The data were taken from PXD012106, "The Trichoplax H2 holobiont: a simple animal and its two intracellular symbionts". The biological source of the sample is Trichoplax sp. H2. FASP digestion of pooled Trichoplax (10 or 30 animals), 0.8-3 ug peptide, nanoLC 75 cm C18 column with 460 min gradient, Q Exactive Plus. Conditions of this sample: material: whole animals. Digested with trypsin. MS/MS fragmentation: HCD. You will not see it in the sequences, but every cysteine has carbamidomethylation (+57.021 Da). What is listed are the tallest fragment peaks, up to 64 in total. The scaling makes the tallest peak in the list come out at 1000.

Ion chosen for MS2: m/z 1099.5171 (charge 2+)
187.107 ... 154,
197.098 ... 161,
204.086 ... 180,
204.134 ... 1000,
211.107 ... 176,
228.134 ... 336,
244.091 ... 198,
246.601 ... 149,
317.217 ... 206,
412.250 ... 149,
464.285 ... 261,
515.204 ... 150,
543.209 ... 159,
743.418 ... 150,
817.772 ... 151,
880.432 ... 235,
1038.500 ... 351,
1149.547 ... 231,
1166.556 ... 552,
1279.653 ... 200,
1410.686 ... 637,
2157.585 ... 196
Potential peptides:
1. VQSTNEEMLQSACQQFLGK (confidence 0.99)
Molecular formula: C91H148N26O33S2
Theoretical neutral mass: 2197.0144 Da
Precursor error: +2.4 ppm
Matched intensity: 72%
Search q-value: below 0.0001
Protein match: Band 7 domain-containing protein (TRIADDRAFT_21614, B3RP39)
Location: 75-93
Precursor neutral mass: 2197.020 Da
Peak annotations: y2-NH3 = 187.11 | y2 = 204.13 | b2-NH3 = 211.11 | b2 = 228.13 | int. NE = 244.09 | y3 = 317.22 | y4 = 464.29 | y7 = 880.43 | y9 = 1038.50 | y10 = 1166.56 | y11 = 1279.65 | y12 = 1410.69